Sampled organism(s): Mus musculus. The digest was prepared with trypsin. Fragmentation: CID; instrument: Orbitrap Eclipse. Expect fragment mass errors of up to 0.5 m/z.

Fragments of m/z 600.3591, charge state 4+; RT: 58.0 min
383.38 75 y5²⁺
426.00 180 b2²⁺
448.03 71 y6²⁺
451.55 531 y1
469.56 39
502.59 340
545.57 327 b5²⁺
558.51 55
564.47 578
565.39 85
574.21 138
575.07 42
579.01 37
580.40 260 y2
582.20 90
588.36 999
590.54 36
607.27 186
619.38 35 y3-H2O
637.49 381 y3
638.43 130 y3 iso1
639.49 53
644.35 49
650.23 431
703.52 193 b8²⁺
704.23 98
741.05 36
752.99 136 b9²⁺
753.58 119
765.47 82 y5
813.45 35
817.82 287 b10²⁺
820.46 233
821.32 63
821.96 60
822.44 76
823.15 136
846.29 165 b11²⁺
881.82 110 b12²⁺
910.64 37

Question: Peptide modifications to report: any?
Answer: Yes, namely a TMTpro tag on the N-terminus, a TMTpro tag on K2 and a TMTpro tag on K15.

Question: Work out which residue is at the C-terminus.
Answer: Lysine, symbol K.

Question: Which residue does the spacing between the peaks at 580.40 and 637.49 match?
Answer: The observed gap, 57.09, agrees with the residue mass of glycine (G), 57.02.

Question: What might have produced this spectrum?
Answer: (tmtpro)-IK(tmtpro)PAATSQVEGAGEK(tmtpro) (confident)